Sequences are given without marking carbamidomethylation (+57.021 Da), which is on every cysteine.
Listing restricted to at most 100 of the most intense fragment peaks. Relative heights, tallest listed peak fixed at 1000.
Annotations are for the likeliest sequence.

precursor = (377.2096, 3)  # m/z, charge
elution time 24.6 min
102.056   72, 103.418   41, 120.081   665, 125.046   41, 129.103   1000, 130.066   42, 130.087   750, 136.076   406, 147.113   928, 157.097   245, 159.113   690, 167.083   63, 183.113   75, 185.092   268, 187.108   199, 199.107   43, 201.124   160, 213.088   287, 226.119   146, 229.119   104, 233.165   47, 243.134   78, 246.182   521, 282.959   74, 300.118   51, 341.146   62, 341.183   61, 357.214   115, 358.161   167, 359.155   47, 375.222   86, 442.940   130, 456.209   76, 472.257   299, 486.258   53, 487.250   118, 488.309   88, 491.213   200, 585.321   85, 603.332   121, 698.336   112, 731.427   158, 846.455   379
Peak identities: imm(E) (102.056), y1-H2O (129.103), y1-NH3 (130.087), y1 (147.113), internal SP-CO (157.097), a2 (159.113), internal SP-H2O (167.083), internal SP (185.092), b2 (187.108), internal DL-CO (201.124), internal PD (213.088), internal DL (229.119), internal LE (243.134), y2 (246.182), internal SPD (300.118), internal PDK (341.183), y3-H2O (357.214), internal DLE (358.161), internal DKD (359.155), y3 (375.222), internal PDKD (456.209), y8^2 (472.257), internal KDLE (486.258), y4 (488.309), y5-H2O (585.321), y5 (603.332), internal PDKDLE (698.336), y6 (731.427), y7 (846.455)
Possible identities:
  VSPDKDLEVK (0.99)
Mods: none | Chemical formula: C49H84N12O18 | Matched intensity: 78% | Bond coverage: 8 of 9 | Precursor neutral mass: 1128.607 Da

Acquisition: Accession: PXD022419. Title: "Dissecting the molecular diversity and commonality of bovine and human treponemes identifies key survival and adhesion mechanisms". Conditions of this sample: material: cell pellet. The proteins were cleaved with trypsin. The mass spectrometer used for acquisition was Q Exactive.